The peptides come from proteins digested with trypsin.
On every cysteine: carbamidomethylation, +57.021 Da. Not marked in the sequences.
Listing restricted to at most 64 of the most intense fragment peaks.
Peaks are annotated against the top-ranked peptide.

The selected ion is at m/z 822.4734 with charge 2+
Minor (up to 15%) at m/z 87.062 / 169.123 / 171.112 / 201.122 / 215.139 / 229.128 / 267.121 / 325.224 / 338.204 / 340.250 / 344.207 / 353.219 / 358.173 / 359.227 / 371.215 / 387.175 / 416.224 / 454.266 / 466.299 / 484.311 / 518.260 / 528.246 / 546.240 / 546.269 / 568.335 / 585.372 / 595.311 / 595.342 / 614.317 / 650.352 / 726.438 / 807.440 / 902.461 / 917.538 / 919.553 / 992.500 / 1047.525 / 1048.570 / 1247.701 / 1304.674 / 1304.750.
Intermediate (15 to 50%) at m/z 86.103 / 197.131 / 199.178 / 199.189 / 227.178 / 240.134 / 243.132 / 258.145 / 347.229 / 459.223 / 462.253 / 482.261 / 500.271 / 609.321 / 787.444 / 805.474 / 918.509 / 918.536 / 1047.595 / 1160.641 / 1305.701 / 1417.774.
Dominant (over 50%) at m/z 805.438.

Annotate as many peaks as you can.
347.229 -> y3, 462.253 -> y4, 609.321 -> y5, 805.438 -> y7, 918.536 -> y8, 1160.641 -> y10, 1247.701 -> y11, 1417.774 -> y13, 227.178 -> b2, 484.311 -> b5, 726.438 -> b7, 787.444 -> y7-H2O, 466.299 -> b5-H2O, 199.178 -> a2, 171.112 -> IG internal, 201.122 -> SL internal, 215.139 -> LE-CO internal, 240.134 -> IGS-H2O internal, 243.132 -> LE internal, 258.145 -> IGS internal, 459.223 -> PVFN(deam) internal

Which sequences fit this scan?
LIIGSLEIPVFN(deam)SIK
Probability correct: 99%

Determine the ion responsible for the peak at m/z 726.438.
The peak at m/z 726.438 is the ion b7, which here means the first 7 residues (LIIGSLE), charge 1+.